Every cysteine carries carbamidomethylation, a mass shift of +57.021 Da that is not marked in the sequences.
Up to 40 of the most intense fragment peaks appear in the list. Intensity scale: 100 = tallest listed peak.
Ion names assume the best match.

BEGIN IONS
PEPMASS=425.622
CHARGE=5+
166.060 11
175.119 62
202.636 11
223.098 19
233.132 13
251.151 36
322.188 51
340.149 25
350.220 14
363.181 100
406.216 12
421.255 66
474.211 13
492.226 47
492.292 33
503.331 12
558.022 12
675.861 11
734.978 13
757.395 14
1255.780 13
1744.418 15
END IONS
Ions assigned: y3 at 363.181, y1 at 175.119, y4 at 492.226, b2 at 251.151, b3 at 350.220, y4-H2O at 474.211
Matches:
1. IHVLTHGLHYGTGVFEGMR (0.90)
Mods: none
Elemental formula: C96H146N28O25S
Cleavages seen: 5 of 18
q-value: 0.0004
From protein: Branched-chain-amino-acid aminotransferase (ilvE2, A0A060HII9)
Residues: 22-40
Taxon: Nitrososphaera viennensis
Observed mass: 2123.074 Da
Stretches of unproven order: I1-H2, L4-F15, G17-M18

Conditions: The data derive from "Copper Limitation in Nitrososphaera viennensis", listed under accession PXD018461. The sample was obtained from Nitrososphaera viennensis EN76. Biomass filtered, bead-beating lysis, TRIzol protein extraction, methanol/acetone wash, in-solution Lys-C/trypsin digestion, desalting; 0.5 µg peptides on EASY-Spray C18, label-free DDA HCD on Q Exactive Plus. Sample conditions: strain: EN76; material: cells; treatment: copper limitation (TETA chelator); time: 13 days; extract: TRIzol protein extract. The sample was digested using trypsin. Data were collected on Q Exactive Plus. These are deconvoluted peaks, so an ion of higher charge, the precursor included, can appear at its 1+ m/z.